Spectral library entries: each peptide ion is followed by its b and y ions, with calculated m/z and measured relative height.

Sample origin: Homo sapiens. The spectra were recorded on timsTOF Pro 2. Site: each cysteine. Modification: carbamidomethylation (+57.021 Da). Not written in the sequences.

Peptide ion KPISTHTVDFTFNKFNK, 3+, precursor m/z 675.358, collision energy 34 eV
261.16	43	y(2)+
383.22	41	b(7)++
399.22	20	y(6)++
408.22	46	y(3)+
432.75	28	b(8)++
490.26	99	b(9)++
523.28	82	y(8)++
536.32	50	y(4)+
563.80	62	b(10)++
614.32	72	b(11)++
630.32	51	y(10)++
650.36	59	y(5)+
664.38	35	b(6)+
749.38	15	y(12)++
765.43	38	b(7)+
797.43	71	y(6)+
808.93	44	b(14)++
843.42	67	y(14)++
864.49	57	b(8)+
898.48	57	y(7)+
899.96	71	y(15)++
939.48	52	b(16)++
948.49	100	y(16)++
979.52	41	b(9)+
1045.55	29	y(8)+
1126.59	62	b(10)+
1160.57	53	y(9)+
1259.64	24	y(10)+
1488.75	41	b(13)+

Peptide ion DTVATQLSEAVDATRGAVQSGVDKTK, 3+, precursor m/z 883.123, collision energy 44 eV
316.15	69	b(3)+
376.26	39	y(3)+
387.19	63	b(4)+
488.24	37	b(5)+
491.28	42	y(4)+
616.29	51	b(6)+
647.37	42	y(6)+
709.39	31	y(14)++
729.38	46	b(7)+
734.40	6	y(7)+
766.90	81	y(15)++
816.41	77	b(8)+
816.44	57	y(16)++
851.96	58	y(17)++
862.46	38	y(8)+
893.45	6	b(18)++
916.48	32	y(18)++
960.00	100	y(19)++
961.53	14	y(9)+
1016.54	61	y(20)++
1080.57	47	y(21)++
1131.09	87	y(22)++
1166.61	82	y(23)++
1216.14	32	y(24)++

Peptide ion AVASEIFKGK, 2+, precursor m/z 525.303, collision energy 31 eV
242.15	40	b(3)+
332.23	60	y(3)+
458.22	51	b(5)+
479.30	39	y(4)+
571.31	25	b(6)+
592.38	78	y(5)+
718.38	30	b(7)+
721.42	20	y(6)+
808.46	100	y(7)+
879.49	88	y(8)+
903.49	32	b(9)+
978.56	31	y(9)+

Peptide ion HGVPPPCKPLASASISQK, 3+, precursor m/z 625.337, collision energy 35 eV
275.17	100	y(2)+
294.16	40	b(3)+
362.20	75	y(3)+
391.21	42	b(4)+
475.29	42	y(4)+
488.26	30	b(5)+
562.32	7	y(5)+
585.31	32	b(6)+
645.35	49	y(12)++
693.87	68	y(13)++
720.39	32	y(7)+
742.40	45	y(14)++
745.35	41	b(7)+
790.93	52	y(15)++
791.43	55	y(8)+
840.46	64	y(16)++
868.97	6	y(17)++
873.44	6	b(8)+
904.51	30	y(9)+
1001.56	14	y(10)+
1129.66	29	y(11)+
1154.61	17	b(11)+
1483.79	32	y(14)+

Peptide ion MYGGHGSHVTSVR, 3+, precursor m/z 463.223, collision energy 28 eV
349.70	11	y(6)++
361.22	23	y(3)+
421.73	43	y(8)++
462.27	28	y(4)+
490.26	41	y(9)++
518.77	41	y(10)++
547.28	60	y(11)++
561.34	78	y(5)+
628.81	55	y(12)++
690.27	34	b(7)+
698.39	11	y(6)+
785.43	38	y(7)+
842.45	100	y(8)+
979.51	49	y(9)+
1036.53	44	y(10)+

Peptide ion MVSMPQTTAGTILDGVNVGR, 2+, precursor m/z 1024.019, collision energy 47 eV
231.12	73	b(2)+
232.14	57	y(2)+
318.15	57	b(3)+
445.25	61	y(4)+
449.19	100	b(4)+
546.24	73	b(5)+
601.34	53	y(6)+
674.30	56	b(6)+
716.37	52	y(7)+
775.35	57	b(7)+
829.45	56	y(8)+
942.54	53	y(9)+
1043.58	69	y(10)+
1100.61	47	y(11)+
1272.69	42	y(13)+
1373.74	42	y(14)+
1446.70	56	b(14)+
1598.85	68	y(16)+

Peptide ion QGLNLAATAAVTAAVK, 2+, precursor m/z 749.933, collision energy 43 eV
246.18	51	y(2)+
299.17	51	b(3)+
413.21	39	b(4)+
489.30	61	y(5)+
588.37	38	y(6)+
597.34	36	b(6)+
659.41	30	y(7)+
730.45	30	y(8)+
831.49	42	y(9)+
902.53	100	y(10)+
911.49	26	b(10)+
973.57	26	y(11)+
1010.56	25	b(11)+
1086.65	33	y(12)+
1200.69	20	y(13)+
1313.78	32	y(14)+
1370.80	22	y(15)+

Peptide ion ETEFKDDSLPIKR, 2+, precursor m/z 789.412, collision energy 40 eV
360.14	52	b(3)+
507.21	65	b(4)+
513.35	65	y(4)+
626.43	100	y(5)+
635.30	64	b(5)+
713.47	85	y(6)+
750.33	47	b(6)+
828.49	59	y(7)+
865.36	60	b(7)+
943.52	85	y(8)+
1065.47	48	b(9)+
1071.62	47	y(9)+
1218.68	31	y(10)+

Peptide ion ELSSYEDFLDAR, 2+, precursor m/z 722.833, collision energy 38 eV
243.13	39	b(2)+
246.16	48	y(2)+
361.18	68	y(3)+
474.27	44	y(4)+
580.26	38	b(5)+
621.34	32	y(5)+
709.30	26	b(6)+
736.36	37	y(6)+
865.41	49	y(7)+
1028.47	28	y(8)+
1115.50	28	y(9)+
1199.51	12	b(10)+
1202.53	100	y(10)+

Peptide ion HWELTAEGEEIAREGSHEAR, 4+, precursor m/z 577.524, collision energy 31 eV
246.16	30	y(2)+
324.15	36	b(2)+
328.66	55	y(6)++
334.16	48	b(5)++
375.20	71	y(3)+
453.19	50	b(3)+
506.75	42	y(9)++
563.29	48	y(10)++
566.27	29	b(4)+
599.29	40	y(5)+
627.81	37	y(11)++
667.32	14	b(5)+
683.82	41	b(12)++
692.33	100	y(12)++
720.84	76	y(13)++
738.36	13	b(6)+
785.35	37	y(7)+
785.37	41	y(14)++
820.88	56	y(15)++
924.42	37	b(8)+

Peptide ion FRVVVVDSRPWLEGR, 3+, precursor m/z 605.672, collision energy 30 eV
232.14	100	y(2)+
379.20	53	y(6)++
500.77	60	y(8)++
529.81	62	b(9)++
558.28	49	y(9)++
706.89	48	y(12)++
727.92	51	b(12)++
756.42	57	y(13)++
757.40	44	y(6)+
792.44	28	b(13)++
815.48	52	b(7)+
820.95	46	b(14)++
902.51	28	b(8)+
1313.70	38	y(11)+

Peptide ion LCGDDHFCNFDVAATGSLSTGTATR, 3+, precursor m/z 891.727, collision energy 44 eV
606.32	31	y(6)+
691.25	40	b(11)++
693.35	100	y(7)+
740.78	56	b(12)++
806.44	67	y(8)+
893.47	27	y(9)+
950.49	38	y(10)+
1051.54	37	y(11)+
1122.57	73	y(12)+

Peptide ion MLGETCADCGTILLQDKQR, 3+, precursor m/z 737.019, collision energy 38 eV
245.13	28	b(2)+
302.15	22	b(3)+
394.22	35	y(6)++
431.20	15	b(4)+
431.27	32	y(3)+
507.31	8	y(8)++
532.24	43	b(5)+
546.30	21	y(4)+
586.34	27	y(10)++
666.36	35	y(11)++
674.36	28	y(5)+
723.87	27	y(12)++
759.39	32	y(13)++
787.44	37	y(6)+
839.41	11	y(14)++
878.34	35	b(8)+
889.93	100	y(15)++
900.53	32	y(7)+
954.45	24	y(16)++
982.96	57	y(17)++
1013.61	23	y(8)+
1039.50	42	y(18)++
1095.39	23	b(10)+
1114.66	4	y(9)+
1171.68	40	y(10)+
1196.44	4	b(11)+
1446.74	32	y(12)+
1517.77	25	y(13)+